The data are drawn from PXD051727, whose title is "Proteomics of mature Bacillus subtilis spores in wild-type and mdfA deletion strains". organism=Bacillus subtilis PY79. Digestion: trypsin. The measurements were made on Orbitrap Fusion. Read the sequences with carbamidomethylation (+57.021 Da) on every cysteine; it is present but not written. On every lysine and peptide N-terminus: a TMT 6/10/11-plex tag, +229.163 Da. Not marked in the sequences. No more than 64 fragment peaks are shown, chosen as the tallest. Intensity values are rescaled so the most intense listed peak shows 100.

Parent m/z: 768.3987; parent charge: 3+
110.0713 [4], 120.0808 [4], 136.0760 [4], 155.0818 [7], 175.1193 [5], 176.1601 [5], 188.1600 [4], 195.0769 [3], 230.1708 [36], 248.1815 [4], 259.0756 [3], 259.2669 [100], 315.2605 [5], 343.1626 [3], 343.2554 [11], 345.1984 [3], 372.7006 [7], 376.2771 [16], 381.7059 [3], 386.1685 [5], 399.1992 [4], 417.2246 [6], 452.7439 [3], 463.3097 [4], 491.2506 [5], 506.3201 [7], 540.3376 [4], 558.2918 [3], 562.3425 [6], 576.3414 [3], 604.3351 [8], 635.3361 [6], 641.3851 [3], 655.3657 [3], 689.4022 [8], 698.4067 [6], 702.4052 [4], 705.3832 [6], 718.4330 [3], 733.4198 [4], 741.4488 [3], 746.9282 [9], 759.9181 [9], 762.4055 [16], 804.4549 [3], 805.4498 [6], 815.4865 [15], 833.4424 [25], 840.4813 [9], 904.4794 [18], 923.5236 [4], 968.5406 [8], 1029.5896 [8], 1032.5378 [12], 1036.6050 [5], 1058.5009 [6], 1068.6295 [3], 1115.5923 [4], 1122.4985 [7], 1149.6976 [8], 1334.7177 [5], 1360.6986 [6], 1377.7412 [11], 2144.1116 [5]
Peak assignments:
230.17: whole tag
376.28: y1
762.41: precursor-H2O^3+
815.49: y6
604.34: b4
1122.50: b9
1058.50: b9-CH4SO
562.34: y3
540.34: b4-CH4SO
655.37: b5-CH4SO
718.43: y5
1068.63: y9
576.34: a4
Putative peptide: GLM(+15.99)GDSSDNIPGVPGVGEK (fairly high, 90%)
Formula: C92[13C]8H165N23[15N]2O34S
Bond coverage: 7 of 18
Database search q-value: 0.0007
Protein match: DNA polymerase I (polA, O34996)
Taxon: Bacillus subtilis
Precursor neutral mass: 2302.174 Da
Residues whose order the peaks leave open: G1-G4, D5-N9, P11-V13, G15-V16, G17-E18